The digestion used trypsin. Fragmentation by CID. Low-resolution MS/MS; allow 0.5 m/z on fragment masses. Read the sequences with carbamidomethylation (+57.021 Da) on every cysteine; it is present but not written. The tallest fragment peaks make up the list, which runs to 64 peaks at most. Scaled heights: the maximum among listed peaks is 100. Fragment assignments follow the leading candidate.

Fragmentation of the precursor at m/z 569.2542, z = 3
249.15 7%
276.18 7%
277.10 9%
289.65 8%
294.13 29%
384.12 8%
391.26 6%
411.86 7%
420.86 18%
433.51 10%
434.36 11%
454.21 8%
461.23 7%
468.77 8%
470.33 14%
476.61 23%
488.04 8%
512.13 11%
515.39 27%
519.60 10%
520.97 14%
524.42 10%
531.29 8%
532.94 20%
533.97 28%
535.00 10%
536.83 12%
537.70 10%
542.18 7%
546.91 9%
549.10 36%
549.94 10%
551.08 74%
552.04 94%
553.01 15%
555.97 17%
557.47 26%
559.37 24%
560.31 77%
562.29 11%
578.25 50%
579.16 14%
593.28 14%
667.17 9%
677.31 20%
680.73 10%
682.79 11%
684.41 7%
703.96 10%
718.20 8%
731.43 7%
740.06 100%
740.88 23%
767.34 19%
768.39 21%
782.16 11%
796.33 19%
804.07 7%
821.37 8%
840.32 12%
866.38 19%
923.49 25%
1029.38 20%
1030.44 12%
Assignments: 578.25: y5, 289.65: y5²⁺, 677.31: y6, 840.32: y7, 420.86: y7²⁺, 470.33: y8²⁺, 767.34: b7, 384.12: b7²⁺, 866.38: b8, 1029.38: b9, 515.39: b9²⁺, 593.28: b11²⁺, 411.86: y7-H2O²⁺, 461.23: y8-H2O²⁺, 549.10: b5-H2O, 555.97: b10-H2O²⁺, 549.94: b5-H2O M+1, 579.16: y5 M+1, 1030.44: b9 M+1
Proposed peptide: YSNSDTVVYVGCGER - fairly confident
Calculated mass: 1704.7413 Da; Intensity explained: 27%; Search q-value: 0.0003; Order not shown by the fragments: Y1-V7, C12-R15